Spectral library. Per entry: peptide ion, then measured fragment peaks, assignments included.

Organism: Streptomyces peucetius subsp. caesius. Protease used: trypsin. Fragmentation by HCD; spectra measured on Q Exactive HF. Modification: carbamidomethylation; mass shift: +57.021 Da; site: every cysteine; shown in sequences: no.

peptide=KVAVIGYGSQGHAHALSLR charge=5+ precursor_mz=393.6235
[136.076, 100%] <Y immonium>
[147.113, 15%]
[158.093, 7%] <y1-NH3>
[159.077, 7%]
[175.119, 21%] <y1>
[183.149, 19%]
[185.165, 8%]
[193.097, 59%]
[195.088, 8%] <internal GH>
[209.103, 8%] <internal HA>
[225.625, 24%]
[281.196, 8%] <b3-H2O>
[288.203, 9%] <y2>
[299.207, 8%] <b3>
[301.506, 7%]
[370.279, 8%] <a4>
[375.236, 13%] <y3>
[398.277, 40%] <b4>
[416.262, 18%]
[425.263, 11%]
[452.762, 8%] <y8++>
[481.271, 8%] <y9++>
[488.320, 14%] <y4>
[510.294, 14%]
[515.332, 26%]
[516.324, 7%]
[536.786, 8%] <y10-NH3++>
[538.229, 6%]
[559.356, 17%] <y5>
[575.348, 9%]
[588.813, 8%] <y11++>
[608.326, 7%] <y12-H2O++>
[617.324, 24%] <y12++>
[617.825, 25%] <y12++ isotope>
[626.319, 11%] <b13-NH3++>
[628.413, 9%]
[696.413, 23%] <y6>
[767.449, 17%] <y7>
[774.376, 7%]
[961.528, 10%] <y9>
[1150.776, 8%]
[1708.869, 8%]
[1759.986, 7%]
Posterior probability: 99%

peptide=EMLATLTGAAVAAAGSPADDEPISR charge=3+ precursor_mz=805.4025
[167.082, 10%] <internal SP-H2O>
[169.098, 8%] <internal PA>
[173.092, 6%] <internal AT>
[175.119, 11%] <y1>
[185.092, 16%] <internal SP>
[193.097, 8%]
[197.128, 6%] <internal TL-H2O>
[200.103, 9%] <internal GAA>
[215.139, 6%] <internal TL>
[224.074, 8%]
[227.103, 7%] <internal EP>
[233.096, 25%] <a2>
[242.149, 9%] <internal AAV>
[243.080, 7%] <b2-H2O>
[261.090, 29%] <b2>
[262.150, 9%] <y2>
[268.164, 10%]
[284.125, 9%] <internal PAD>
[288.202, 9%]
[300.155, 6%]
[301.153, 8%] <internal TGAA>
[328.168, 7%]
[356.163, 25%] <b3-H2O>
[374.175, 16%] <b3>
[399.151, 6%] <internal PADD>
[427.201, 11%] <b4-H2O>
[444.731, 7%]
[445.216, 6%] <b4>
[455.260, 8%] <y4-NH3>
[472.289, 48%] <y4>
[480.246, 7%]
[497.270, 12%]
[500.242, 31%] <y9++>
[510.239, 10%]
[524.286, 7%]
[528.255, 12%] <b5-H2O>
[529.783, 7%]
[565.298, 7%]
[568.306, 6%]
[583.315, 6%] <y5-H2O>
[596.329, 6%]
[601.330, 44%] <y5>
[641.340, 7%] <b6-H2O>
[667.378, 6%]
[716.357, 25%] <y6>
[831.385, 20%] <y7>
[870.445, 7%] <b9-H2O>
[888.444, 7%] <b9>
[902.421, 16%] <y8>
[923.461, 5%]
[941.481, 16%] <b10-H2O>
[959.481, 12%] <b10>
[999.475, 100%] <y9>
[1002.043, 6%]
[1059.095, 6%]
[1086.505, 17%] <y10>
[1125.520, 10%] <y11-H2O>
[1143.528, 59%] <y11>
[1214.569, 27%] <y12>
[1215.557, 10%]
[1285.604, 17%] <y13>
[1338.622, 7%] <y14-H2O>
[1356.651, 13%] <y14>
[1357.632, 8%]
Posterior probability: 99%

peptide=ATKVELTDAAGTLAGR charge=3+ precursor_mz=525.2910
[110.072, 25%]
[115.087, 53%] <internal AA-CO>
[120.081, 13%]
[129.103, 42%]
[130.087, 13%]
[130.355, 8%]
[133.097, 8%]
[136.076, 29%]
[143.081, 18%] <internal AA>
[145.060, 10%]
[145.097, 14%] <a2>
[147.113, 27%]
[157.133, 8%]
[158.092, 10%] <y1-NH3>
[159.077, 14%] <internal GT>
[166.609, 7%]
[173.092, 9%] <b2>
[175.119, 18%] <y1>
[215.116, 9%] <y2-NH3>
[215.139, 10%] <internal LT>
[217.082, 12%] <internal TD>
[224.327, 26%]
[229.120, 11%] <internal VE>
[232.141, 17%] <y2>
[244.164, 7%]
[260.196, 18%]
[278.664, 13%] <y6-H2O++>
[286.150, 10%] <y3-NH3>
[301.188, 9%] <b3>
[301.500, 12%]
[303.177, 44%] <y3>
[355.647, 7%]
[357.160, 9%]
[382.244, 11%] <b4-H2O>
[401.740, 7%]
[416.157, 10%]
[416.263, 42%] <y4>
[420.727, 12%] <b8-H2O++>
[428.195, 15%]
[429.730, 10%] <b8++>
[444.318, 13%]
[487.563, 7%]
[517.308, 22%] <y5>
[529.296, 17%] <b5>
[530.215, 8%]
[556.322, 32%] <y6-H2O>
[556.409, 8%]
[574.331, 100%] <y6>
[627.355, 17%] <y7-H2O>
[642.378, 11%] <b6>
[645.368, 32%] <y7>
[686.377, 14%]
[698.396, 12%] <y8-H2O>
[703.414, 12%]
[716.381, 19%]
[800.463, 19%]
[813.412, 8%] <y9-H2O>
[831.428, 7%] <y9>
[834.396, 7%]
[840.450, 9%] <b8-H2O>
[858.450, 24%] <b8>
[929.496, 18%] <b9>
[1016.531, 9%]
[1059.411, 9%]
Posterior probability: 99%

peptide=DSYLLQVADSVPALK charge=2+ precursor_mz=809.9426
[120.081, 7%]
[129.102, 8%] <y1-H2O>
[130.086, 4%] <y1-NH3>
[136.076, 71%] <Y immonium>
[136.088, 3%]
[141.102, 6%] <internal PA-CO>
[147.113, 8%] <y1>
[169.097, 15%] <internal PA>
[175.119, 7%]
[185.165, 5%]
[186.123, 3%]
[199.181, 4%] <internal LL-CO>
[201.124, 3%]
[203.067, 5%] <b2>
[213.159, 4%]
[223.109, 4%] <internal SY-CO>
[225.124, 3%]
[227.175, 4%] <internal LL>
[228.134, 3%] <internal QV>
[242.149, 7%] <internal LQ>
[249.159, 5%] <internal YL-CO>
[251.103, 3%] <internal SY>
[256.094, 4%] <internal ADS-H2O>
[260.198, 13%] <y2>
[274.102, 3%] <internal ADS>
[277.155, 8%] <internal YL>
[282.180, 16%] <internal PAL>
[284.123, 3%]
[301.518, 4%]
[320.125, 3%]
[331.232, 4%] <y3>
[346.177, 3%] <internal SYL-H2O>
[348.119, 50%] <b3-H2O>
[355.159, 5%]
[355.235, 4%] <internal LLQ>
[360.156, 6%]
[364.187, 4%] <internal SYL>
[366.129, 34%] <b3>
[410.278, 3%] <y4-H2O>
[428.287, 100%] <y4>
[433.210, 3%]
[434.195, 3%]
[451.215, 4%] <a4>
[461.203, 4%] <b4-H2O>
[466.192, 3%]
[479.214, 21%] <b4>
[527.355, 5%] <y5>
[564.302, 3%] <a5>
[574.286, 4%] <b5-H2O>
[592.295, 7%] <b5>
[614.386, 9%] <y6>
[698.393, 4%]
[713.387, 4%]
[729.412, 8%] <y7>
[800.450, 25%] <y8>
[826.461, 4%]
[899.517, 15%] <y9>
[1009.563, 4%] <y10-H2O>
[1010.553, 8%] <y10-NH3>
[1019.481, 4%]
[1020.481, 18%]
[1027.577, 13%] <y10>
[1093.538, 3%]
[1140.653, 9%] <y11>
Posterior probability: 99%